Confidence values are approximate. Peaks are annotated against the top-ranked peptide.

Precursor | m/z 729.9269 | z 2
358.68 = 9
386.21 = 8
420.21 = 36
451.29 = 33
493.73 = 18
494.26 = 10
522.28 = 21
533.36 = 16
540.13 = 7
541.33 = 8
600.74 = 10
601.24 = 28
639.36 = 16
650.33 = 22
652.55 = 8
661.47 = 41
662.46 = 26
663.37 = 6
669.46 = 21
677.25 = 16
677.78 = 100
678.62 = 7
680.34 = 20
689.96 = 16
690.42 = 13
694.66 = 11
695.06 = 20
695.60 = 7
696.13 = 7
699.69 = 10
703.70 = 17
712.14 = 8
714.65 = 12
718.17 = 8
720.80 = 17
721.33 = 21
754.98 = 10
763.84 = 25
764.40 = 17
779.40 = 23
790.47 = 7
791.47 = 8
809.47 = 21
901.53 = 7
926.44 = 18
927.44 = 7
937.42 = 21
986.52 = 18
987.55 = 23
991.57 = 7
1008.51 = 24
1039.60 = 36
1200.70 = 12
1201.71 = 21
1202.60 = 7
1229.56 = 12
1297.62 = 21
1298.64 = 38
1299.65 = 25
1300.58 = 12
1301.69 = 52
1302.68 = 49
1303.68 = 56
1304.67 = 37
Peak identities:
mz,ion
451.29,y1
522.28,y2
650.33,y3
779.40,y4
926.44,y5
1039.60,y6
420.21,b1
533.36,b2
680.34,b3
809.47,b4
937.42,b5
1008.51,b6
791.47,b4-H2O
991.57,b6-NH3
720.80,parent-H2O²⁺
927.44,y5+i
Proposed sequence: (tmtpro)-DLFEQAK(tmtpro)
Est. probability: 0.99
Could also be: n/a
Mods: a TMTpro tag on the N-terminus and a TMTpro tag on K7
Formula: C54[13C]14H109N11[15N]4O19
Monoisotopic mass: 1457.8375 Da
Intensity explained: 26%
Bond coverage: 6 of 6
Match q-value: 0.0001
Taxon: Streptomyces formicae
Measured neutral mass: 1457.839 Da

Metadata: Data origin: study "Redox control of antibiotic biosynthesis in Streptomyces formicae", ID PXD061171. Source organism: Streptomyces formicae. Sample conditions: material: whole-cell biomass; medium: SFM agar; time: 5 days growth. Enzyme used for proteolysis: trypsin. How were the spectra acquired? On Orbitrap Eclipse, using CID. Low-resolution MS/MS; allow 0.5 m/z on fragment masses.